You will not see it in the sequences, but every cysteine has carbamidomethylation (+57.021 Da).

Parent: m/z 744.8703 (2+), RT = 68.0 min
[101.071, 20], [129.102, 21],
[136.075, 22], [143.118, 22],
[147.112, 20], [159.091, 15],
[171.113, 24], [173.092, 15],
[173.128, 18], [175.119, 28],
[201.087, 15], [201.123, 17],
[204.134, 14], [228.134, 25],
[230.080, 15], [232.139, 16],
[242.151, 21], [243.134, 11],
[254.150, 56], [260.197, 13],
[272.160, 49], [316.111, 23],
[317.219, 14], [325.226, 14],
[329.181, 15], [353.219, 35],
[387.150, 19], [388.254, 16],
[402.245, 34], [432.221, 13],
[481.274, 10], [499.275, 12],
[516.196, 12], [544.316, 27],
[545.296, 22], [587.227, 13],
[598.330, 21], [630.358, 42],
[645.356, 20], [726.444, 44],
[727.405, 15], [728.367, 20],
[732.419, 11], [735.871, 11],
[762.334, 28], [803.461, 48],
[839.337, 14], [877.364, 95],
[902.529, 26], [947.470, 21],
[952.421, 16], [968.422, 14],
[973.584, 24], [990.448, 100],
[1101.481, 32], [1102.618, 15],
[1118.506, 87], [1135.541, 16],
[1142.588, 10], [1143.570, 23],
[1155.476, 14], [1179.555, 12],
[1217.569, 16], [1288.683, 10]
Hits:
- GLTVQIDNTDAEGR (99%)
Formula: C60H101N19O25
Monoisotopic mass: 1487.7216 Da
Explained intensity: 52%
Observed mass: 1487.726 Da
Residues whose order the peaks leave open: G1-L2, N8-D10, A11-E12
Ion assignments:
[101.071, 20] [imm(Q)], [129.102, 21] [n/a],
[136.075, 22] [n/a], [143.118, 22] [a2],
[147.112, 20] [n/a], [159.091, 15] [n/a],
[171.113, 24] [b2], [173.092, 15] [int(AE-CO)],
[173.128, 18] [int(TV-CO)], [175.119, 28] [y1],
[201.087, 15] [int(AE)], [201.123, 17] [int(TV)],
[204.134, 14] [n/a], [228.134, 25] [int(VQ)],
[230.080, 15] [n/a], [232.139, 16] [y2],
[242.151, 21] [int(QI)], [243.134, 11] [n/a],
[254.150, 56] [b3-H2O], [260.197, 13] [n/a],
[272.160, 49] [b3], [316.111, 23] [int(DAE)],
[317.219, 14] [n/a], [325.226, 14] [n/a],
[329.181, 15] [int(TVQ)], [353.219, 35] [b4-H2O],
[387.150, 19] [n/a], [388.254, 16] [n/a],
[402.245, 34] [n/a], [432.221, 13] [y4],
[481.274, 10] [b5-H2O], [499.275, 12] [n/a],
[516.196, 12] [n/a], [544.316, 27] [n/a],
[545.296, 22] [n/a], [587.227, 13] [n/a],
[598.330, 21] [n/a], [630.358, 42] [n/a],
[645.356, 20] [n/a], [726.444, 44] [n/a],
[727.405, 15] [b7], [728.367, 20] [n/a],
[732.419, 11] [n/a], [735.871, 11] [p-H2O++],
[762.334, 28] [y7], [803.461, 48] [n/a],
[839.337, 14] [n/a], [877.364, 95] [y8],
[902.529, 26] [n/a], [947.470, 21] [n/a],
[952.421, 16] [n/a], [968.422, 14] [n/a],
[973.584, 24] [n/a], [990.448, 100] [y9],
[1101.481, 32] [y10-NH3], [1102.618, 15] [n/a],
[1118.506, 87] [y10], [1135.541, 16] [n/a],
[1142.588, 10] [n/a], [1143.570, 23] [n/a],
[1155.476, 14] [n/a], [1179.555, 12] [n/a],
[1217.569, 16] [y11], [1288.683, 10] [n/a]

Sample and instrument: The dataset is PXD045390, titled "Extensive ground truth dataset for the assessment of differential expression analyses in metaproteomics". The sample was digested using trypsin. Acquisition details: instrument Orbitrap Exploris 480, fragmentation HCD.